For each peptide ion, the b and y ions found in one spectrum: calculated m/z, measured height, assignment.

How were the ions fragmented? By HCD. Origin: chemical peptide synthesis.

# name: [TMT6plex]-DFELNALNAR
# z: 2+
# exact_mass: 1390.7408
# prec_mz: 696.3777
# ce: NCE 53
|| mass/charge || abundance || Annotation ||
|| 175.12 || 529 || y1 ||
|| 246.16 || 110 || y2 ||
|| 345.20 || 769 || b1 ||
|| 360.20 || 60 || y3 ||
|| 473.28 || 30 || y4 ||
|| 492.27 || 370 || b2 ||
|| 544.32 || 30 || y5 ||
|| 621.31 || 999 || b3 ||
|| 658.36 || 30 || y6 ||
|| 734.39 || 310 || b4 ||
|| 771.45 || 40 || y7 ||
|| 848.44 || 240 || b5 ||

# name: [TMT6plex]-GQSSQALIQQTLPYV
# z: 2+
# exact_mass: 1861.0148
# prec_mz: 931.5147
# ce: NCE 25
|| mass/charge || abundance || Annotation ||
|| 281.15 || 100 || y2 ||
|| 378.20 || 999 || y3 ||
|| 491.29 || 80 || y4 ||
|| 502.28 || 10 || b3 ||
|| 589.31 || 20 || b4 ||
|| 717.37 || 30 || b5 ||
|| 788.41 || 60 || b6 ||
|| 848.45 || 20 || y7 ||
|| 901.49 || 210 || b7 ||
|| 1014.58 || 410 || b8 ||
|| 1142.64 || 140 || b9 ||
|| 1270.70 || 80 || b10 ||
|| 1371.74 || 110 || b11 ||
|| 1484.83 || 500 || b12 ||

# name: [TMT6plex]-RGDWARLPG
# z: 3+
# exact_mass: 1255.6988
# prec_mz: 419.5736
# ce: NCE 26
|| mass/charge || abundance || Annotation ||
|| 173.09 || 230 || y2 ||
|| 279.66 || 999 || b3^2 ||
|| 286.18 || 30 || y3 ||
|| 350.20 || 50 || y6^2 ||
|| 408.22 || 30 || b5^2 ||
|| 442.28 || 30 || y4 ||
|| 486.27 || 50 || b6^2 ||
|| 513.31 || 150 || y5 ||
|| 699.39 || 549 || y6 ||
|| 871.44 || 30 || y8 ||

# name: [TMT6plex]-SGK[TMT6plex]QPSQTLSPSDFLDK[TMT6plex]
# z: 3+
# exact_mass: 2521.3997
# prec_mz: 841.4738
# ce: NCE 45
|| mass/charge || abundance || Annotation ||
|| 317.20 || 130 || b1 ||
|| 366.24 || 120 || b3^2 ||
|| 374.22 || 70 || b2 ||
|| 376.28 || 999 || y1 ||
|| 430.27 || 370 || b4^2 ||
|| 478.80 || 40 || b5^2 ||
|| 491.30 || 360 || y2 ||
|| 522.32 || 270 || b6^2 ||
|| 586.35 || 440 || b7^2 ||
|| 604.39 || 200 || y3 ||
|| 636.87 || 200 || b8^2 ||
|| 693.41 || 50 || b9^2 ||
|| 731.48 || 170 || b3 ||
|| 736.93 || 30 || b10^2 ||
|| 751.46 || 230 || y4 ||
|| 859.54 || 220 || b4 ||
|| 866.48 || 80 || y5 ||
|| 953.51 || 90 || y6 ||
|| 1043.62 || 50 || b6 ||
|| 1050.57 || 130 || y7 ||
|| 1137.60 || 50 || y8 ||
|| 1171.68 || 50 || b7 ||
|| 1250.68 || 10 || y9 ||
|| 1272.73 || 20 || b8 ||

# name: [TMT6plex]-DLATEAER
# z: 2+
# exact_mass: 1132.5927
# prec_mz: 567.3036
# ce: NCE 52
|| mass/charge || abundance || Annotation ||
|| 175.12 || 999 || y1 ||
|| 304.16 || 80 || y2 ||
|| 345.20 || 699 || b1 ||
|| 375.20 || 180 || y3 ||
|| 458.28 || 310 || b2 ||
|| 504.24 || 20 || y4 ||
|| 529.32 || 270 || b3 ||
|| 605.29 || 20 || y5 ||
|| 630.37 || 110 || b4 ||
|| 676.33 || 30 || y6 ||
|| 759.41 || 60 || b5 ||
|| 789.41 || 70 || y7 ||

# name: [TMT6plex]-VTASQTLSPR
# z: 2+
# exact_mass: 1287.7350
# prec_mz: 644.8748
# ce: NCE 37
|| mass/charge || abundance || Annotation ||
|| 175.12 || 176 || y1 ||
|| 272.17 || 274 || y2 ||
|| 329.24 || 431 || b1 ||
|| 359.20 || 137 || y3 ||
|| 430.24 || 20 || y8^2 ||
|| 430.29 || 215 || b2 ||
|| 472.29 || 98 || y4 ||
|| 501.32 || 255 || b3 ||
|| 573.34 || 78 || y5 ||
|| 588.36 || 235 || b4 ||
|| 701.39 || 78 || y6 ||
|| 716.41 || 450 || b5 ||
|| 788.43 || 215 || y7 ||
|| 817.46 || 588 || b6 ||
|| 859.46 || 274 || y8 ||
|| 930.55 || 235 || b7 ||
|| 960.51 || 999 || y9 ||
|| 1017.58 || 255 || b8 ||

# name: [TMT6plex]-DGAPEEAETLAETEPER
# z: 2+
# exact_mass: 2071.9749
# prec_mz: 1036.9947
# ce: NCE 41
|| mass/charge || abundance || Annotation ||
|| 175.12 || 709 || y1 ||
|| 304.16 || 40 || y2 ||
|| 345.20 || 849 || b1 ||
|| 401.21 || 789 || y3 ||
|| 402.22 || 999 || b2 ||
|| 473.26 || 759 || b3 ||
|| 530.26 || 70 || y4 ||
|| 570.31 || 50 || b4 ||
|| 631.30 || 170 || y5 ||
|| 699.35 || 320 || b5 ||
|| 752.34 || 30 || y13^2 ||
|| 760.35 || 40 || y6 ||
|| 828.39 || 360 || b6 ||
|| 831.38 || 70 || y7 ||
|| 899.43 || 170 || b7 ||
|| 944.47 || 50 || y8 ||
|| 1028.47 || 150 || b8 ||
|| 1045.52 || 60 || y9 ||
|| 1129.52 || 70 || b9 ||
|| 1174.56 || 20 || y10 ||
|| 1242.61 || 20 || b10 ||
|| 1245.60 || 60 || y11 ||
|| 1313.64 || 10 || b11 ||
|| 1374.64 || 20 || y12 ||
|| 1600.73 || 30 || y14 ||
|| 1728.79 || 30 || y16 ||

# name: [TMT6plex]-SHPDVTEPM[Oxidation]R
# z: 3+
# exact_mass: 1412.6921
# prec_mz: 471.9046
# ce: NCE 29
|| mass/charge || abundance || Annotation ||
|| 175.12 || 50 || y1 ||
|| 227.63 || 60 || b2^2 ||
|| 317.20 || 120 || b1 ||
|| 333.67 || 999 || b4^2 ||
|| 383.21 || 190 || b5^2 ||
|| 419.21 || 250 || y3 ||
|| 433.73 || 80 || b6^2 ||
|| 454.26 || 999 || b2 ||
|| 480.73 || 480 || y8^2 ||
|| 498.25 || 110 || b7^2 ||
|| 546.78 || 20 || b8^2 ||
|| 548.25 || 100 || y4 ||
|| 549.26 || 20 || y9^2 ||
|| 649.30 || 360 || y5 ||
|| 666.34 || 60 || b4 ||
|| 748.37 || 210 || y6 ||
|| 765.41 || 20 || b5 ||
|| 863.39 || 150 || y7 ||
|| 960.45 || 20 || y8 ||

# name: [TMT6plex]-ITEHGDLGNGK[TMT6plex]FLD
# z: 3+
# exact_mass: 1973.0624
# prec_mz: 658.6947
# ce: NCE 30
|| mass/charge || abundance || Annotation ||
|| 343.25 || 30 || b1 ||
|| 355.71 || 192 || b4^2 ||
|| 384.22 || 161 || b5^2 ||
|| 441.73 || 999 || b6^2 ||
|| 490.27 || 30 || y7^2 ||
|| 498.27 || 252 || b7^2 ||
|| 526.78 || 232 || b8^2 ||
|| 546.82 || 40 || y8^2 ||
|| 573.34 || 222 || b3 ||
|| 583.80 || 131 || b9^2 ||
|| 612.31 || 111 || b10^2 ||
|| 710.40 || 131 || b4 ||
|| 751.46 || 40 || y4 ||
|| 808.48 || 131 || y5 ||
|| 882.45 || 71 || b6 ||
|| 922.52 || 141 || y6 ||
|| 979.54 || 313 || y7 ||
|| 1092.63 || 81 || y8 ||
|| 1207.65 || 40 || y9 ||
|| 1264.67 || 50 || y10 ||

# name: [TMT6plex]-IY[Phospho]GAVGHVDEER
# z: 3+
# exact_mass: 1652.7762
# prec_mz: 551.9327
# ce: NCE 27
|| mass/charge || abundance || Annotation ||
|| 175.12 || 230 || y1 ||
|| 304.16 || 649 || y2 ||
|| 343.25 || 30 || b1 ||
|| 392.68 || 619 || y6^2 ||
|| 421.19 || 899 || y7^2 ||
|| 433.20 || 160 || y3 ||
|| 470.73 || 240 || y8^2 ||
|| 504.25 || 999 || b7^2 ||
|| 506.25 || 20 || y9^2 ||
|| 548.23 || 480 || y4 ||
|| 553.78 || 280 || b8^2 ||
|| 611.30 || 270 || b9^2 ||
|| 643.31 || 70 || b3 ||
|| 647.30 || 549 || y5 ||
|| 656.27 || 20 || y11^2 ||
|| 675.82 || 430 || b10^2 ||
|| 714.34 || 310 || b4 ||
|| 740.34 || 140 || b11^2 ||
|| 784.36 || 80 || y6 ||
|| 813.41 || 270 || b5 ||
|| 841.38 || 140 || y7 ||
|| 870.43 || 230 || b6 ||

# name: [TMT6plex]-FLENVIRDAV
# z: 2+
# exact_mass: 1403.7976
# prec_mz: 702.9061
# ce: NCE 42
|| mass/charge || abundance || Annotation ||
|| 118.09 || 50 || y1 ||
|| 189.12 || 50 || y2 ||
|| 304.15 || 10 || y3 ||
|| 377.24 || 529 || b1 ||
|| 460.25 || 120 || y4 ||
|| 490.32 || 340 || b2 ||
|| 551.33 || 110 || b7^2 ||
|| 573.34 || 150 || y5 ||
|| 608.85 || 260 || b8^2 ||
|| 619.37 || 470 || b3 ||
|| 644.37 || 30 || b9^2 ||
|| 672.40 || 70 || y6 ||
|| 733.41 || 999 || b4 ||
|| 786.45 || 270 || y7 ||
|| 832.48 || 559 || b5 ||
|| 915.49 || 140 || y8 ||
|| 945.56 || 110 || b6 ||
|| 1028.57 || 200 || y9 ||